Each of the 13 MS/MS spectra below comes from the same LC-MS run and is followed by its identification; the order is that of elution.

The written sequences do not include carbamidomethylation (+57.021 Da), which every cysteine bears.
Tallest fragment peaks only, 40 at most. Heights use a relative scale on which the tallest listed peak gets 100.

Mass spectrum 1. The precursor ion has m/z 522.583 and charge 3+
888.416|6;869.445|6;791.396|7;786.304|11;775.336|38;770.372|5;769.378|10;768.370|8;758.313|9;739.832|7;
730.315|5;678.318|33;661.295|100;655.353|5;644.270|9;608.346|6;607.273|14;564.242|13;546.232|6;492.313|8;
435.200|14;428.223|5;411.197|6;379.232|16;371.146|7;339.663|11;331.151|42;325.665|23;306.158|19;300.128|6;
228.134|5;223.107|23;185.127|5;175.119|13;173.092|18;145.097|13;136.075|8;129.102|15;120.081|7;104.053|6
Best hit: SYKNNALNPEEMR [99%]
Fragment ions:
  104.053 imm(M)
  136.075 imm(Y)
  175.119 y1
  185.127 int. AL
  223.107 a2
  228.134 int. LN
  300.128 int. NNA
  306.158 y2
  331.151 y5 2+
  339.663 b6 2+
  428.223 int. KNNA
  435.200 y3
  546.232 y4-H2O
  564.242 y4
  644.270 y5-NH3
  661.295 y5
  678.318 b6
  758.313 y6-NH3
  775.336 y6
  791.396 b7
  888.416 y7

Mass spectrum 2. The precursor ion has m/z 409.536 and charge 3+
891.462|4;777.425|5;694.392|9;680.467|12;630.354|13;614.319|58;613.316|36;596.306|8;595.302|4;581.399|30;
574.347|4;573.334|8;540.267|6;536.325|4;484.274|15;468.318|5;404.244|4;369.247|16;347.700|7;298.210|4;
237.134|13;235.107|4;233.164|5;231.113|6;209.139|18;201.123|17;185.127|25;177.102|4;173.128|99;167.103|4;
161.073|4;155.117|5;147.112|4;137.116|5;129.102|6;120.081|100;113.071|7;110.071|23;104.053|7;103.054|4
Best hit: FGMNFGGGPSKK [99%]
Fragment ions:
  104.053 imm(M)
  120.081 imm(F)
  129.102 y1-H2O
  147.112 y1
  177.102 a2
  540.267 y11 2+
  573.334 y6
  630.354 y7
  777.425 y8
  891.462 y9

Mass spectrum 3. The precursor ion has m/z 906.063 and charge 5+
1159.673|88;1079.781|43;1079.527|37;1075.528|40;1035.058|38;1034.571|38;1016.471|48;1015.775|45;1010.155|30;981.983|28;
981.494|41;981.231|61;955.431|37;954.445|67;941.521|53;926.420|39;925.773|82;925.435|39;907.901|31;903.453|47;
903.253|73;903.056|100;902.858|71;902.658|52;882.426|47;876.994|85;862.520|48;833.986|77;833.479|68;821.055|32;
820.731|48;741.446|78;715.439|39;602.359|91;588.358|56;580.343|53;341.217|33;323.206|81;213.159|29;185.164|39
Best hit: IVQKHPHTGDTKEEKDKDDQEWESPSPPKPTVFISGVIAR [90%]
Fragment ions:
  185.164 a2
  213.159 b2
  323.206 b3-H2O
  341.217 b3
  580.343 y11 2+
  588.358 b5-H2O
  602.359 y6
  715.439 y7
  741.446 y14 2+
  833.479 y16 2+
  833.986 y16 2+ 13C
  862.520 y8
  876.994 y17 2+
  882.426 b22 3+
  902.658 prec-NH3 5+
  902.858 prec-NH3 5+ 13C
  903.056 prec-NH3 5+ 13C2
  903.253 prec-NH3 5+ 13C3
  925.435 b23 3+
  925.773 b23 3+ 13C
  941.521 b8
  954.445 b24 3+
  1034.571 y19 2+
  1159.673 y11

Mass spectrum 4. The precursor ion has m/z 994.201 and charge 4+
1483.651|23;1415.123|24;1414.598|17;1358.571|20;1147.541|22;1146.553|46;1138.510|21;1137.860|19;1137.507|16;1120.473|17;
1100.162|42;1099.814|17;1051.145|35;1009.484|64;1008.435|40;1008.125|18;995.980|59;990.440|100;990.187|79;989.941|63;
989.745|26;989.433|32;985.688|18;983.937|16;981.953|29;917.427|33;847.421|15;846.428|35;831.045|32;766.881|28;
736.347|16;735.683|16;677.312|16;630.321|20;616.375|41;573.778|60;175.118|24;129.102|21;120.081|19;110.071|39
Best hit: FGTEELFKDEATDGGGDNKEGEDSSVIHYDDKAIER [90%]
Fragment ions:
  110.071 imm(H)
  120.081 imm(F)
  175.118 y1
  573.778 y9 2+
  616.375 y5
  630.321 y10 2+
  677.312 b6
  735.683 y19 3+
  766.881 y13 2+
  831.045 y23 3+
  846.428 y7
  917.427 y16 2+
  981.953 y17 2+
  989.941 prec-NH3 4+
  990.187 prec-NH3 4+ 13C
  990.440 prec-NH3 4+ 13C2
  1009.484 y8
  1099.814 y30 3+
  1137.507 y31 3+
  1146.553 y9
  1483.651 b13

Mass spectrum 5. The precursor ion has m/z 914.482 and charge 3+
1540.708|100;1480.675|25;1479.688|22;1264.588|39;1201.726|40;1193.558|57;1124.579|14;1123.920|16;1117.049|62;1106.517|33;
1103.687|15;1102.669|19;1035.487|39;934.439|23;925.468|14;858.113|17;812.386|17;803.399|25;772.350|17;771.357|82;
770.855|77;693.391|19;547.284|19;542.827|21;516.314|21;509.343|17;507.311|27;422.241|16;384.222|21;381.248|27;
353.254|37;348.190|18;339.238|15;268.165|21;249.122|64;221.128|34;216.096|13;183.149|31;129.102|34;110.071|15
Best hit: IGPIKPAGPVTAVPCDDKIFYNSGPK [90%]
Fragment ions:
  129.102 y1-H2O
  268.165 b3
  339.238 int. PIK
  353.254 a4
  381.248 b4
  422.241 int. PAGPV
  507.311 b11-H2O 2+
  509.343 b5
  516.314 b11 2+
  542.827 b12-H2O 2+
  770.855 y13 2+
  771.357 y13 2+ 13C
  812.386 y7
  925.468 y8
  1117.049 y21 2+
  1201.726 b13
  1540.708 y13

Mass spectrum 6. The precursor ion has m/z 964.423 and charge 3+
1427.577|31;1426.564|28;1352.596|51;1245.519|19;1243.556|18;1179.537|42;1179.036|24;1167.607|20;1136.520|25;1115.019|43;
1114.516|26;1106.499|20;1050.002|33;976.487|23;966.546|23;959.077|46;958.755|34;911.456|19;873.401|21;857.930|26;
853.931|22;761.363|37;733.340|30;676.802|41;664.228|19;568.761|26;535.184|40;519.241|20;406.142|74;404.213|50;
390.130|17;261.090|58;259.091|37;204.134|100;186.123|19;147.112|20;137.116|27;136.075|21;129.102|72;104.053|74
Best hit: [Gln->pyro-Glu]-QYMEEENYDKIISECSKEIDAEGK [99%]
Fragment ions:
  104.053 imm(M)
  129.102 y1-H2O
  136.075 imm(Y)
  147.112 y1
  186.123 y2-H2O
  204.134 y2
  259.091 int. EE
  261.090 int. ME
  390.130 int. MEE
  404.213 y4
  406.142 b3
  519.241 y5
  535.184 b4
  568.761 y10 2+
  664.228 b5
  676.802 y12 2+
  733.340 y13 2+
  761.363 y7
  853.931 y15 2+
  911.456 y16 2+
  958.755 prec-NH3 3+
  976.487 y9
  1050.002 y18 2+
  1114.516 y19 2+
  1115.019 y19 2+ 13C
  1136.520 y10
  1179.036 y20 2+
  1179.537 y20 2+ 13C
  1243.556 y21 2+
  1352.596 y12
  1426.564 b11
  1427.577 b11 13C

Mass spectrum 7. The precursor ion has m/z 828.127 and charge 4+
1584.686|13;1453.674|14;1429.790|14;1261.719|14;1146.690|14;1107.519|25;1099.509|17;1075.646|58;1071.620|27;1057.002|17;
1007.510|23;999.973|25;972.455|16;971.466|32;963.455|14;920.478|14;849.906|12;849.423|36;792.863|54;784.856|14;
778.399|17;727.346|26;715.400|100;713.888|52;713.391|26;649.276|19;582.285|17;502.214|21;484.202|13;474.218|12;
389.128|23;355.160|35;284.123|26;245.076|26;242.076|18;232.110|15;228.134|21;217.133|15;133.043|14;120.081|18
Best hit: GSDELFSTCVTNGPFIM[Oxidation]SSNSASAANGNDSKK [90%]
Fragment ions:
  120.081 imm(F)
  133.043 imm(C(cam))
  242.076 b3-H2O
  389.128 b4
  484.202 b5-H2O
  502.214 b5
  649.276 b6
  792.863 y16 2+
  971.466 y19 2+
  999.973 y20 2+
  1057.002 y21 2+
  1107.519 y22 2+
  1584.686 y16

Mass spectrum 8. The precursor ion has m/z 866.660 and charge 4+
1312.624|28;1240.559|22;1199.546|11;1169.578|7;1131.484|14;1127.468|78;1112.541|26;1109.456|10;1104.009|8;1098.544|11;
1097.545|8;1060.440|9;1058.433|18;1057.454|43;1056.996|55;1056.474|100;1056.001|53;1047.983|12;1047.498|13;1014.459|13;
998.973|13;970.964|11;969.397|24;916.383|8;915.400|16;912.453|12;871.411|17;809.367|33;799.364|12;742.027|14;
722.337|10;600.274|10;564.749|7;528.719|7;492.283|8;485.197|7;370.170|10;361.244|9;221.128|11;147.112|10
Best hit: TFQGHTNEVNAIKWDPTGNLLASCSDDMTLK [99%]
Fragment ions:
  147.112 y1
  221.128 a2
  361.244 y3
  370.170 int. PTGN
  485.197 y8 2+
  492.283 y4
  528.719 y9 2+
  564.749 b10 2+
  600.274 b11 2+
  722.337 y6
  742.027 b20 3+
  809.367 y7
  871.411 b15 2+
  915.400 b8
  969.397 y8
  998.973 b18 2+
  1014.459 b9
  1056.001 b19 2+
  1109.456 y10-H2O
  1112.541 b20 2+
  1127.468 y10
  1199.546 b11
  1240.559 y11
  1312.624 b12

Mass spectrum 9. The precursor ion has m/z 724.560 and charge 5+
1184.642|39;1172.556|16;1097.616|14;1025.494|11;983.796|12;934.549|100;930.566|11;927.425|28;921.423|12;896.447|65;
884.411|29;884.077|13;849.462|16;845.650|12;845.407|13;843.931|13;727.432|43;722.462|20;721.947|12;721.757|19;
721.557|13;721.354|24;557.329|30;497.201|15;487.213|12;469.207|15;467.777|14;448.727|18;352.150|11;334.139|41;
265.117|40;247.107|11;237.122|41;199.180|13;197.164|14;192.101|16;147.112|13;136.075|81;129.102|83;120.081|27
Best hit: KILSDIGLEYCKEHIEDFKQFEPNDFYLK [90%]
Fragment ions:
  120.081 imm(F)
  129.102 y1-H2O
  136.075 imm(Y)
  147.112 y1
  448.727 y7 2+
  557.329 b5
  727.432 b7
  843.931 b14 2+
  884.077 y20 3+
  884.411 y20 3+ 13C
  896.447 y7
  983.796 y23 3+
  1025.494 y8
  1172.556 y9

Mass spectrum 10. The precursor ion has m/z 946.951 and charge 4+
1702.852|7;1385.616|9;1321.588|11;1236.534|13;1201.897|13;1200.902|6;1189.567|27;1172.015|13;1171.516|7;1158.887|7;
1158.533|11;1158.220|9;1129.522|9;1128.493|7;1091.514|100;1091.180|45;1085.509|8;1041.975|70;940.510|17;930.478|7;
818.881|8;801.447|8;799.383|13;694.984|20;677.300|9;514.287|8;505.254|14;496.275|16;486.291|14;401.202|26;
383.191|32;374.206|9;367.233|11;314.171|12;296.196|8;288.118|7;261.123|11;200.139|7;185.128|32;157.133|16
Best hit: IAESIPYLKEGIESGDPGTDDGRFYFHLGDAMQR [90%]
Fragment ions:
  157.133 a2
  185.128 b2
  261.123 int. PY
  288.118 int. AES
  314.171 b3
  374.206 int. IPY
  383.191 b4-H2O
  401.202 b4
  486.291 a5
  496.275 b5-H2O
  505.254 y4
  514.287 b5
  677.300 y6
  694.984 y18 3+
  799.383 y13 2+
  1041.975 y18 2+
  1085.509 b21-H2O 2+
  1091.180 y29 3+
  1091.514 y29 3+ 13C
  1171.516 y21 2+
  1172.015 y21 2+ 13C
  1200.902 y32 3+
  1385.616 y25 2+
  1702.852 b16

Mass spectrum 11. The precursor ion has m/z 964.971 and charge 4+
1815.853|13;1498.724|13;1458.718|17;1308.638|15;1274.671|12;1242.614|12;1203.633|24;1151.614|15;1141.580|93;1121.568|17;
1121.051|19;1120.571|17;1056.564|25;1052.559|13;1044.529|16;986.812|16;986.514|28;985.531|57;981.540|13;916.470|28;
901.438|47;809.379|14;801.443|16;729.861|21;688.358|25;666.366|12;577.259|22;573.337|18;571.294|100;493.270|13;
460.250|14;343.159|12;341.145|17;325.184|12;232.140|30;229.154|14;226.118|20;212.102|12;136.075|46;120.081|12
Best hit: AGVDYAPNLPPFPSPADVKETMTPGYPQDLDIIDGR [90%]
Fragment ions:
  120.081 imm(F)
  136.075 imm(Y)
  212.102 int. PN
  226.118 int. PQ
  232.140 y2
  325.184 int. PNL
  341.145 int. PQD
  343.159 b4
  460.250 y4
  571.294 y10 2+
  573.337 y5
  577.259 b6
  688.358 y6
  729.861 y13 2+
  801.443 y7
  901.438 b9
  916.470 y8
  1044.529 y9
  1141.580 y10
  1242.614 b12
  1458.718 y13

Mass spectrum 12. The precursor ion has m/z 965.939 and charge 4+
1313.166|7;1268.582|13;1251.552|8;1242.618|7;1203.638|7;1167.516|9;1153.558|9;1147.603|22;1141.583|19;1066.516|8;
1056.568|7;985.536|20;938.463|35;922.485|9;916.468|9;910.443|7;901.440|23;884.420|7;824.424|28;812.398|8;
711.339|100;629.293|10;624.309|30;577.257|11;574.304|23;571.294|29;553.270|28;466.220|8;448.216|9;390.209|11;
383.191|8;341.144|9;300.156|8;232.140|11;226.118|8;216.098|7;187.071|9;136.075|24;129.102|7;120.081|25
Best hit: EGITTYFSGNCTMEDAKLAQDFLDSQNLSAYNTR [90%]
Fragment ions:
  120.081 imm(F)
  136.075 imm(Y)
  187.071 b2
  216.098 int. SQ
  300.156 b3
  383.191 b4-H2O
  390.209 y3
  553.270 y4
  624.309 y5
  711.339 y6
  824.424 y7
  938.463 y8
  1066.516 y9
  1153.558 y10
  1251.552 y11-NH3
  1268.582 y11
Another precursor seems to contribute: AGVDYAPNLPPFPSPADVKETMTPGYPQDLDIIDGR, charge 4, m/z 964.97; its peaks: y2 232.140, b6 577.257, b9 901.440, y8 916.468, y10 1141.583, b12 1242.618

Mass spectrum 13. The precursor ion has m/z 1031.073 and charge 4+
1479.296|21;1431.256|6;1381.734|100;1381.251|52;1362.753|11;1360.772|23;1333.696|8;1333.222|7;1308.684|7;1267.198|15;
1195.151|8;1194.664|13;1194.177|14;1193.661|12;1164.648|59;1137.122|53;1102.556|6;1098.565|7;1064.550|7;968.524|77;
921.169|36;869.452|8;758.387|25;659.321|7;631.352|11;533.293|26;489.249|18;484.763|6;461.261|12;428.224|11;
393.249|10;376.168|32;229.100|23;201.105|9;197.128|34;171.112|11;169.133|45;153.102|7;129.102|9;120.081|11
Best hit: VPVPFSMPIPVPVPMFLPTTLESTDKIVETIEELKVK [90%]
Fragment ions:
  120.081 imm(F)
  129.102 y1-H2O
  169.133 a2
  197.128 b2
  201.105 int. MP-CO
  229.100 int. MP
  376.168 int. PMF
  393.249 b4
  489.249 int. PMFL
  659.321 int. PVPFSM
  758.387 b7
  921.169 y24 3+
  968.524 b9
  1137.122 y20 2+
  1164.648 b11
  1193.661 y21 2+
  1194.664 y32 3+
  1267.198 y22 2+
  1360.772 b13
  1381.251 y24 2+
  1479.296 y26 2+

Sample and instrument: Taxon: Homo sapiens. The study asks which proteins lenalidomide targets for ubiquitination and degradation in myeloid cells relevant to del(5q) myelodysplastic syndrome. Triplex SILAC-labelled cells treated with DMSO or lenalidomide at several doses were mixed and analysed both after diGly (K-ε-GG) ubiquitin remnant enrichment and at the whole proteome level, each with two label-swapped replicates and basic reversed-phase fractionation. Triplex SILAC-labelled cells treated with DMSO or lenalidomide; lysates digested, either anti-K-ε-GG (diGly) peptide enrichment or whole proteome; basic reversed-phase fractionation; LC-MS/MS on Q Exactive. Sample conditions: extract: whole proteome; method: triplex SILAC (light/medium/heavy), basic reversed-phase fractionation, Q Exactive; silac mix: light lenalidomide 1 uM, medium lenalidomide 10 uM, heavy DMSO; fraction: 14. The peptides result from digestion with trypsin. Fragment ions were generated by HCD.